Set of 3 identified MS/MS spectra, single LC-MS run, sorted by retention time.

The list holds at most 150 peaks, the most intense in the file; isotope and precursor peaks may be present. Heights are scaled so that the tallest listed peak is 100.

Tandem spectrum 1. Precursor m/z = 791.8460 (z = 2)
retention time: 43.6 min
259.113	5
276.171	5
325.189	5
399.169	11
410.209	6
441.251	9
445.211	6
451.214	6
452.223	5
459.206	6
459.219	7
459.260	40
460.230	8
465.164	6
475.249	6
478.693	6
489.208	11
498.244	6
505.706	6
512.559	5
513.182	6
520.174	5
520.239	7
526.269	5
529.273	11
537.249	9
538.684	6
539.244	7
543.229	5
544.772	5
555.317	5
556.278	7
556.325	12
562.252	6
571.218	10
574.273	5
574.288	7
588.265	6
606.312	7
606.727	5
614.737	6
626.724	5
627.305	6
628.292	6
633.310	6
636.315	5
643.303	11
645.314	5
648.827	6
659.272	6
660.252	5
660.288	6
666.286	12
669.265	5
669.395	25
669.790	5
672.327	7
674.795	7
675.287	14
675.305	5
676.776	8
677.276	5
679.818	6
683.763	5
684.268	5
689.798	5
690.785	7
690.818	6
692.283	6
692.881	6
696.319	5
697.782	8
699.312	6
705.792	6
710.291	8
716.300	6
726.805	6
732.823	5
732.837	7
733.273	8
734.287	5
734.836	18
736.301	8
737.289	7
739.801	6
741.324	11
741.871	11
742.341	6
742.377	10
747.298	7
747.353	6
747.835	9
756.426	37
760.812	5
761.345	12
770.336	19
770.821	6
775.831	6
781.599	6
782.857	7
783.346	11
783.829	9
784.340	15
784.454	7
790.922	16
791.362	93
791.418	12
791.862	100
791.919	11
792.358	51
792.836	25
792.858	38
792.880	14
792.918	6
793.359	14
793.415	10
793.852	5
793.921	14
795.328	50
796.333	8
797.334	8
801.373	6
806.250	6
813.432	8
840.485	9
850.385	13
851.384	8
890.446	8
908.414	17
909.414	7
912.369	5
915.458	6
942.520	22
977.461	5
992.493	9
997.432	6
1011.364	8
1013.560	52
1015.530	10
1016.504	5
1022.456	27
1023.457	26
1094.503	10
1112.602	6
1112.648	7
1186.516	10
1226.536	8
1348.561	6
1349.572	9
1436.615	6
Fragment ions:
537.249 y4
666.286 y5 +E
795.328 y6 +E
908.414 y7 +L
1022.456 y8 +N
674.795 y10^2 +YY
543.229 b4-H2O
796.333 y6+i
797.334 y6+2i
909.414 y7+i
1023.457 y8+i
Top hit: YAYYNLEESC(pam)TR
Chance of being right: 0.99
Monoisotopic mass: 1581.6770 Da
Precursor error: +0.3 ppm
Backbone bonds with an ion: 6 of 11
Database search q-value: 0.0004
Cleavage: one end was not made by the enzyme

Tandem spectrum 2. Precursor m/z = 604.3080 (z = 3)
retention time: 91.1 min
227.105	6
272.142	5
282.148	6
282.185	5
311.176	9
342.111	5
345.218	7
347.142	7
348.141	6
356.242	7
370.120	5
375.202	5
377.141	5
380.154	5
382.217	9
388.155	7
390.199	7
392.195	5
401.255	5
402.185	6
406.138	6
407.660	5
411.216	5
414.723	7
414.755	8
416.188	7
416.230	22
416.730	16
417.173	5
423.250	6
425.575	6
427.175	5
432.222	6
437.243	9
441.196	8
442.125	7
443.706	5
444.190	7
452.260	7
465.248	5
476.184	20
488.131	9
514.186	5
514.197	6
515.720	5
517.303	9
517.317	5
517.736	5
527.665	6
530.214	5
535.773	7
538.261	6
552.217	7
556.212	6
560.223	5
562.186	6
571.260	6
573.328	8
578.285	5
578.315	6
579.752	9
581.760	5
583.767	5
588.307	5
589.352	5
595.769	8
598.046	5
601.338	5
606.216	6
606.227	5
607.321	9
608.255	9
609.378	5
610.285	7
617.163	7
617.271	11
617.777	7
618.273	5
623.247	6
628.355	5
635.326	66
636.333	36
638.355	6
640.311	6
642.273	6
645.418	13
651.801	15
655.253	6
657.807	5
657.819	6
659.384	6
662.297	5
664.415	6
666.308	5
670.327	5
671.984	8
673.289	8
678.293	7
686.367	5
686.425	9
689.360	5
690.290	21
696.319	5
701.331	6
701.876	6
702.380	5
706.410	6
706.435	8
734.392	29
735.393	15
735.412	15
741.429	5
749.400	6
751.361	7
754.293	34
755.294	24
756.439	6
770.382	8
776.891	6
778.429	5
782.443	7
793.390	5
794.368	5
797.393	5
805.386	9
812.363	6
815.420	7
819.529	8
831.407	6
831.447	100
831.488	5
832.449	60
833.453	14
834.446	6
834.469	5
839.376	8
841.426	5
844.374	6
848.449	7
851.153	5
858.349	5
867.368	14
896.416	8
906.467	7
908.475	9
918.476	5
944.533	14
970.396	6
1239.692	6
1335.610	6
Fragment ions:
578.315 y5
635.326 y6 +G
734.392 y7 +V
831.447 y8 +P
416.230 y8^2
944.533 y9 +L
347.142 b3 +AM(ox)Q
476.184 b4 +E
623.247 b5 +F
754.293 b6 +M
867.368 b7 +I
606.216 b5-NH3
690.290 b6-CH4SO
839.376 a7
552.217 internal M(ox)QEF
416.730 y8^2+i
636.333 y6+i
735.393 y7+i
755.294 b6+i
832.449 y8+i
833.453 y8+2i
Top hit: AM(ox)QEFMILPVGAANFR
Chance of being right: 0.99
Monoisotopic mass: 1809.8906 Da
Precursor error: +6.4 ppm
Backbone bonds with an ion: 9 of 15
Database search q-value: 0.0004
Cleavage: one end was not made by the enzyme

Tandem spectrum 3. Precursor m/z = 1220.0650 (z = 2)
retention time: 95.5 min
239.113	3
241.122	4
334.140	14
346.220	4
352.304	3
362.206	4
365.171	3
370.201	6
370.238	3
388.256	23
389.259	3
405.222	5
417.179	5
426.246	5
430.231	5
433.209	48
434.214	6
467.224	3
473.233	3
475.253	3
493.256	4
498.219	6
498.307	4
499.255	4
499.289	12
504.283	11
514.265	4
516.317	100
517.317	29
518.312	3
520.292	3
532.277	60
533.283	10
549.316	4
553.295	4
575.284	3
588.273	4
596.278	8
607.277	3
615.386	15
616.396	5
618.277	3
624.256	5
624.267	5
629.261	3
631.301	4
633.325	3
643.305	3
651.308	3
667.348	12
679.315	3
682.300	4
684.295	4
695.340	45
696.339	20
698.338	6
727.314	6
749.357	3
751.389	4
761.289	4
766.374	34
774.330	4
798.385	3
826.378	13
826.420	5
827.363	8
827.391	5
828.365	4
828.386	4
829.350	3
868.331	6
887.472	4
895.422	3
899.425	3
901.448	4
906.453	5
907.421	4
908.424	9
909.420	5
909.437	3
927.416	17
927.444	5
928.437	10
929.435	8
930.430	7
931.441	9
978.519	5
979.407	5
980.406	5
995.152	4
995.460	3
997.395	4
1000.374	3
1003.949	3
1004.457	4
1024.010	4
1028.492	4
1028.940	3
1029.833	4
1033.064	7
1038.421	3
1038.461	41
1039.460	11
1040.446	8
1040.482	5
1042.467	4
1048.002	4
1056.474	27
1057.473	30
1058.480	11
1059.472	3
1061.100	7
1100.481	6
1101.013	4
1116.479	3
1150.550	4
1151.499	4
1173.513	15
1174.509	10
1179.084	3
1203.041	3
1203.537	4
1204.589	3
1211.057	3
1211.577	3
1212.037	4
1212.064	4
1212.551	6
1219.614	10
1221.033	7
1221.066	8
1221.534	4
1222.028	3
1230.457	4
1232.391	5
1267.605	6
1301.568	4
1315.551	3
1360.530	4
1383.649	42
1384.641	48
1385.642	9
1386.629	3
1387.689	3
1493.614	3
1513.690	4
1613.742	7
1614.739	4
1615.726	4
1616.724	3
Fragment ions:
388.256 y3 +QLK
516.317 y4 +Q
615.386 y5 +V
766.374 y6 +C(triox)
1173.513 y9 +DEY
1383.649 y11 +PI
1613.742 y13 +TE
1003.949 y16^2 +VYM
334.140 b3 +GFE
433.209 b4 +V
532.277 b5 +V
695.340 b6 +Y
826.378 b7 +M
927.416 b8 +T
1056.474 b9 +E
498.307 y4-H2O
499.289 y4-NH3
749.357 y6-NH3
1040.482 y8-H2O
995.460 y16-NH3^2
514.265 b5-H2O
1038.461 b9-H2O
504.283 a5
667.348 a6
798.385 a7
1211.057 precursor-H2O^2
362.206 internal VVY
475.253 internal FEVV
618.277 internal PIDEY
389.259 y3+i
434.214 b4+i
517.317 y4+i
533.283 b5+i
696.339 b6+i
1004.457 y16^2+i
1039.460 b9-H2O+i
1057.473 b9+i
1058.480 b9+2i
1174.509 y9+i
1384.641 y11+i
1385.642 y11+2i
1614.739 y13+i
Top hit: GFEVVYMTEPIDEYC(triox)VQQLK
Chance of being right: 0.90
Monoisotopic mass: 2438.1022 Da
Precursor error: +5.4 ppm
Backbone bonds with an ion: 12 of 19
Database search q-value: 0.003

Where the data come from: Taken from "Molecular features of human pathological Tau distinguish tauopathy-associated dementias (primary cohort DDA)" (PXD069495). Species of origin: Homo sapiens. Experimental condition: material: cerebral cortex; clinical group: Alzheimer disease; extract: sarkosyl-insoluble fraction. enzyme=trypsin. The mass spectrometer used for acquisition was timsTOF Pro.